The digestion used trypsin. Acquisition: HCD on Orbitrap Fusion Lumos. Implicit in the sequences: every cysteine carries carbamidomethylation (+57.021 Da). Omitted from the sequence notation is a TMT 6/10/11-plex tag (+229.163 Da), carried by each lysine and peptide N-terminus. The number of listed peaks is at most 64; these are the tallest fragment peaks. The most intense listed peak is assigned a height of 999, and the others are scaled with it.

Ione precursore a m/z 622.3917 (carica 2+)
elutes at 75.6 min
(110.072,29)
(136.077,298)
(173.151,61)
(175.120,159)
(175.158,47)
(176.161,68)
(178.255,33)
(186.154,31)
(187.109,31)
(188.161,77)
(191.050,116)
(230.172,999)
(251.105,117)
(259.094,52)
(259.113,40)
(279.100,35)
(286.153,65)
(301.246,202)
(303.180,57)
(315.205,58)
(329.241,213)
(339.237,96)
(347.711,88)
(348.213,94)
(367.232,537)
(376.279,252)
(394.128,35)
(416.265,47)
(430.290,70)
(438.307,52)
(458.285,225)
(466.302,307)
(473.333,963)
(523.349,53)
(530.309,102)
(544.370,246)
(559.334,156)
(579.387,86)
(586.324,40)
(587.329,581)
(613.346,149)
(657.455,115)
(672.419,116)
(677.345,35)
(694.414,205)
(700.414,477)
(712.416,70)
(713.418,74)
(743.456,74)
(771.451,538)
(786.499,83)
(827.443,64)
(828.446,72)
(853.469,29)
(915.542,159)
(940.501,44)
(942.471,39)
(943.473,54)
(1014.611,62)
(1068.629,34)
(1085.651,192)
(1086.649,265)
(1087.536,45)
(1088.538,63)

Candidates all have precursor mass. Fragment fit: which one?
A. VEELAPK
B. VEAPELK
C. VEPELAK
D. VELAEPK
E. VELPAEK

Candidate A. The number of matched b and y ions is 11 for A, 5 for B, 5 for C, 7 for D and 5 for E.

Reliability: near certain, 99%
Annotation: intact tag (230.172) | internal EE (259.094) | a1 (301.246) | b1 (329.241) | y1 (376.279) | a2 (430.290) | b2 (458.285) | y2 (473.333) | y3 (544.370) | a3 (559.334) | b3 (587.329) | y4 (657.455) | a4 (672.419) | b4 (700.414) | a5 (743.456) | b5 (771.451) | y5 (786.499) | y6 (915.542)